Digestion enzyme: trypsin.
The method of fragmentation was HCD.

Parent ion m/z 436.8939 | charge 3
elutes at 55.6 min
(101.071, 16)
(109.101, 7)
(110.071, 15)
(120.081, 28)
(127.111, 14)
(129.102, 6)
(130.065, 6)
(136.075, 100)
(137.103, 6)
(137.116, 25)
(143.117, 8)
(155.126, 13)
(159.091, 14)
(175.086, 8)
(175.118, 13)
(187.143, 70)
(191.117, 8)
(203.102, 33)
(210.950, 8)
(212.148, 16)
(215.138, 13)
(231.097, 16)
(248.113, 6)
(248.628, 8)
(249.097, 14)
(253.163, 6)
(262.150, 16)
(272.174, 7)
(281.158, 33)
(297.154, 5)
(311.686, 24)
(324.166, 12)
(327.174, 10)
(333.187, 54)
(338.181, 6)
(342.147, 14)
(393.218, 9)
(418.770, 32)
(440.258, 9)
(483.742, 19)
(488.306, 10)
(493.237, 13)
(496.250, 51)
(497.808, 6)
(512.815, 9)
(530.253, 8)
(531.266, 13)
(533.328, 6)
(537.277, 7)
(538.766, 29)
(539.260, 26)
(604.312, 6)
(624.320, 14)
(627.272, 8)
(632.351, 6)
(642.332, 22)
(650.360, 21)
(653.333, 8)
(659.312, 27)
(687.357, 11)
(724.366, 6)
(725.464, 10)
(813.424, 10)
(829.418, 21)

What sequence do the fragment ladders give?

The precursor ion at m/z 436.8939 carries charge 3+, so its neutral mass is 1307.660 Da.

y ions, from the C-terminus, starting at water plus a proton (19.018):
y1 175.118: +156.100 = R
y2 262.150: +87.032 = S
y3 333.187: +71.037 = A
y4 496.250: +163.063 = Y
y5 659.312: +163.062 = Y
y7 829.418: +170.106 = maybe A + V, or G + L/I; order not shown
MH+ minus the last y ion: 479.25 = residues not identified by this step

b series, read from the N-terminus, beginning at a proton (1.007):
b2 215.138: +214.131 = maybe L/I + T; order not shown
b? 537.277: +322.139 = residues not identified by this step
b? 650.360: +113.083 = L/I
b? 813.424: +163.064 = Y

Joining the ladders at b 215.138 and y 829.418: 265.12 = maybe H + Q; order not shown
Joining the ladders at b 537.277 and y 829.418: 57.02 = G

Together the steps give (214.131 Da)(265.12 Da)GLYYASR, with each open stretch written as its mass. Each L may be isoleucine.

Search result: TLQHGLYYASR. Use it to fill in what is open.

The gap of 214.131 is TL, calculated 214.132.
The gap of 265.12 is QH, calculated 265.117.
Whole peptide: calculated 1307.662 Da, measured 1307.660.

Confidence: high
Explained peaks: immonium Y = 136.08, a(2) = 187.14, y(3) = 333.19, y(4) = 496.25, y(9)-H2O 2+ = 538.77, y(5) = 659.31, y(9)-NH3 2+ = 539.26, b(6) = 650.36, y(7) = 829.42, y(8) 2+ = 483.74, immonium Q = 101.07, y(2) = 262.15, immonium H = 110.07, y(1) = 175.12, b(2) = 215.14, b(7) = 813.42, y(4) 2+ = 248.63, b(5) = 537.28, b(6)-H2O = 632.35, y(10) 2+ = 604.31